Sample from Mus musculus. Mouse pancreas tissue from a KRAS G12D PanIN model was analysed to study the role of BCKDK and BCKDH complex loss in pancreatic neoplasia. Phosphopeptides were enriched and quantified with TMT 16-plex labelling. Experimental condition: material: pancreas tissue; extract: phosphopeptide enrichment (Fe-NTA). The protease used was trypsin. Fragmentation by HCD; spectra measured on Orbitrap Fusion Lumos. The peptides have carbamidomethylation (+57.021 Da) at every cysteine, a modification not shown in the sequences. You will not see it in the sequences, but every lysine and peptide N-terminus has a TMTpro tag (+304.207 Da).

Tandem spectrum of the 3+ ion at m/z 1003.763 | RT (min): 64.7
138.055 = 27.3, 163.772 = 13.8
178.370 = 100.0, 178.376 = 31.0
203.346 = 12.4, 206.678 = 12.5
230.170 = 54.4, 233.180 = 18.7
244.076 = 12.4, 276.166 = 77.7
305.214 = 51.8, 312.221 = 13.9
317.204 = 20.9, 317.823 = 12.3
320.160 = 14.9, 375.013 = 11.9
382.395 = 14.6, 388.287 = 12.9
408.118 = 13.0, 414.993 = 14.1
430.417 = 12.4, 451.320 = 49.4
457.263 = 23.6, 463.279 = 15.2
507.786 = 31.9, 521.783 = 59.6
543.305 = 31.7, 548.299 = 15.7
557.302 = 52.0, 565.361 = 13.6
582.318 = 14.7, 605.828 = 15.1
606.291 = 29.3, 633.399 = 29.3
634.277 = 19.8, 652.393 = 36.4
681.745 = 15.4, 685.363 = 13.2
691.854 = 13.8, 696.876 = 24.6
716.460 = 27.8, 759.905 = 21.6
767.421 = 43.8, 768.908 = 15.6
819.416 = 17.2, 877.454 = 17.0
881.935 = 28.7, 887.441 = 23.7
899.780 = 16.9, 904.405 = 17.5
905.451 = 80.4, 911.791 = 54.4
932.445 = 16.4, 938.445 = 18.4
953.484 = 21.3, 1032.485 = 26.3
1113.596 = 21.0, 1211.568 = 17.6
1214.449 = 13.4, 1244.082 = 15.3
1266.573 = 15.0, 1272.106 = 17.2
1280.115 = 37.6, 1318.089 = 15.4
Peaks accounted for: 305.214: whole tag | 317.204: b3^2 | 451.320: y1 | 457.263: b6-98^2 | 521.783: b7-98^2 | 557.302: b8-98^2 | 565.361: y2 | 605.828: b9-98^2 | 606.291: b8^2 | 633.399: b3 | 652.393: y3 | 767.421: y4 | 953.484: y6 | 1113.596: b8-98 | 1211.568: b8 | 1214.449: b19-17^2 | 1266.573: y9-98
Call: TARPNS[Phospho]EAPLS[Phospho]GS[Phospho]EDADDSNK
Reliability: secure
Alternatives: none in contention
Modifications: phosphorylation on S6, phosphorylation on S11 and phosphorylation on S13; Formula: C101[13C]14H190N29[15N]4O54P3; Calculated mass: 3008.2700 Da; Intensity explained: 31%; Source protein: Eukaryotic translation initiation factor 5B (Eif5b, Q05D44); Location: 127-147